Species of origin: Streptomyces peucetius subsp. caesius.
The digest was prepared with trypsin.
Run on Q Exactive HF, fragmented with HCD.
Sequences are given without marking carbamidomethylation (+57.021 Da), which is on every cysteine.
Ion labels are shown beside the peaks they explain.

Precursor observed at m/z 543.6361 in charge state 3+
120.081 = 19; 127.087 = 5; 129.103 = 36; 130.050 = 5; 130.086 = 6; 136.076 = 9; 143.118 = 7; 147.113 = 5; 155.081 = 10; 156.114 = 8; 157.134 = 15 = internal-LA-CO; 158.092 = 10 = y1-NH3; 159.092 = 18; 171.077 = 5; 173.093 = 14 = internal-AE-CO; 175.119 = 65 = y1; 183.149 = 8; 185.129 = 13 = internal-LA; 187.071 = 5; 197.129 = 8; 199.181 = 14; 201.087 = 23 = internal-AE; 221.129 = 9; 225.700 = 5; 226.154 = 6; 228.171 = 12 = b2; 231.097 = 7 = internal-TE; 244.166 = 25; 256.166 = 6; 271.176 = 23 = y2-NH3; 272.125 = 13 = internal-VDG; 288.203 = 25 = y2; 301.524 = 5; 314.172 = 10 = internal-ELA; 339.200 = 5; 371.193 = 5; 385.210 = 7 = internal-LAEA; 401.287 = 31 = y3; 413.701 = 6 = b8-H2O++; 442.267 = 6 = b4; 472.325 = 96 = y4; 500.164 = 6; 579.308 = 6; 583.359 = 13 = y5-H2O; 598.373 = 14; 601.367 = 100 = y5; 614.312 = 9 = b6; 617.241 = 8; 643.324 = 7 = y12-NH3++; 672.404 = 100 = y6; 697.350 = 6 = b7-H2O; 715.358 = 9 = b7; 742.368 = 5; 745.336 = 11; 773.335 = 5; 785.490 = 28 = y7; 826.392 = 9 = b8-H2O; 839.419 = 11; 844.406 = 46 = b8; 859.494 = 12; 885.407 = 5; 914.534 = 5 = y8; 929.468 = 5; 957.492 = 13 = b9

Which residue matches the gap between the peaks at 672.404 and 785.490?
Taking the difference yields 113.086, in agreement with leucine or isoleucine (L/I), residue mass 113.084.

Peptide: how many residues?
Its length is 15 residues.

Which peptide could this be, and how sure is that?
VKVDGDTELAEAILR, 0.98

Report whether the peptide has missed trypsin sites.
The peptide has 1, after K2.